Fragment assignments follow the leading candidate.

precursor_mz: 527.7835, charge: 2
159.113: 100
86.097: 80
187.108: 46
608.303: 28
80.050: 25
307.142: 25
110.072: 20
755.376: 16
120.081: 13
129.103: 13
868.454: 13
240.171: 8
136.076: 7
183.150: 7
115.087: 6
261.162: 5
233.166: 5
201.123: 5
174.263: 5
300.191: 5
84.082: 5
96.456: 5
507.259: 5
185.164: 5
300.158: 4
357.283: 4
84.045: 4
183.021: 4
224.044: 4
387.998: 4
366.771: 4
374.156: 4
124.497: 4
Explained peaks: y2 +C(cam)K 307.142, y4 +SI 507.259, y5 +T 608.303, y6 +F 755.376, y7 +L 868.454, b2 +SV 187.108, b3 +L 300.191, y1-H2O 129.103, a2 159.113, internal SI 201.123, immonium K-NH3 84.082, immonium L/I 86.097, immonium F 120.081
Likeliest peptide: SVLFTSIC(cam)K
Conf.: 99%
PTMs: carbamidomethylation on C8 | Formula: C47H79N11O14S | Bonds covered: 5 of 8 | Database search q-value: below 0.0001 | Source protein: Putative CPISPR-associated protein (NVIE_017360, A0A060HKK0) | Protein positions: 163-171

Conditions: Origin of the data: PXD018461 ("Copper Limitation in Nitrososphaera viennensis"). The sample material stems from Nitrososphaera viennensis EN76. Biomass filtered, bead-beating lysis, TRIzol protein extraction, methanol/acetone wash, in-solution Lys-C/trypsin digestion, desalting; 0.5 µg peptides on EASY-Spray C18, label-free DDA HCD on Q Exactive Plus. Conditions of this sample: strain: EN76; material: cells; treatment: copper limitation (TETA chelator); time: 13 days; extract: TRIzol protein extract. The protein sample was treated with trypsin for digestion. Data acquired on Q Exactive Plus. These are deconvoluted peaks, so an ion of higher charge, the precursor included, can appear at its 1+ m/z.